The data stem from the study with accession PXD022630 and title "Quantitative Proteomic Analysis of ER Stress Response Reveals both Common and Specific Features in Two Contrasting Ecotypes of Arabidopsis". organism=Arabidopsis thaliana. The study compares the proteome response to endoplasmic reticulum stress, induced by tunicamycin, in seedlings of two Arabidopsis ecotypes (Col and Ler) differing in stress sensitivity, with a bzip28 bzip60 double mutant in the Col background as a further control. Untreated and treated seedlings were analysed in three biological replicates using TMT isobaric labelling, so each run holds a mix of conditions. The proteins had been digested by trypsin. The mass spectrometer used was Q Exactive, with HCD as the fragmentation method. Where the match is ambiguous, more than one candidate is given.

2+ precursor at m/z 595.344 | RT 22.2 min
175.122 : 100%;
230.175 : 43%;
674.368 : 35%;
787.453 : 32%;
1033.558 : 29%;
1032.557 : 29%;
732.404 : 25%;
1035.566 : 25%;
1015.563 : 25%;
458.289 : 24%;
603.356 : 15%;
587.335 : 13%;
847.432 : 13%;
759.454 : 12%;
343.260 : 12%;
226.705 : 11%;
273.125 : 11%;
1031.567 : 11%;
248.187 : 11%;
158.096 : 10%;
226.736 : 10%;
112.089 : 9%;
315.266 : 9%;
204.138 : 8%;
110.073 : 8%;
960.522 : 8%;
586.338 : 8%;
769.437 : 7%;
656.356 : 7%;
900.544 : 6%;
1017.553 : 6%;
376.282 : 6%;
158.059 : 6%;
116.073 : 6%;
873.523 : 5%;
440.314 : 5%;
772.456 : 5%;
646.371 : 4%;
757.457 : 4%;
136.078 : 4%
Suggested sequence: (tmt)-LDESLIDR
Chance of being right: 0.50
Lower-ranked matches: (tmt)-IDESLIDR - 0.50
Peak identities under the best match:
  112.089 immonium R-NH3
  158.096 y(1)-NH3
  175.122 y(1)
  230.175 intact tag
  273.125 y(2)-NH3
  315.266 a(1)
  343.260 b(1)
  458.289 b(2)
  586.338 precursor-H2O++
  587.335 b(3)
  603.356 y(5)
  646.371 a(4)
  656.356 b(4)-H2O
  674.368 b(4)
  732.404 y(6)
  759.454 a(5)
  769.437 b(5)-H2O
  787.453 b(5)
  847.432 y(7)
  900.544 b(6)
  1015.563 b(7)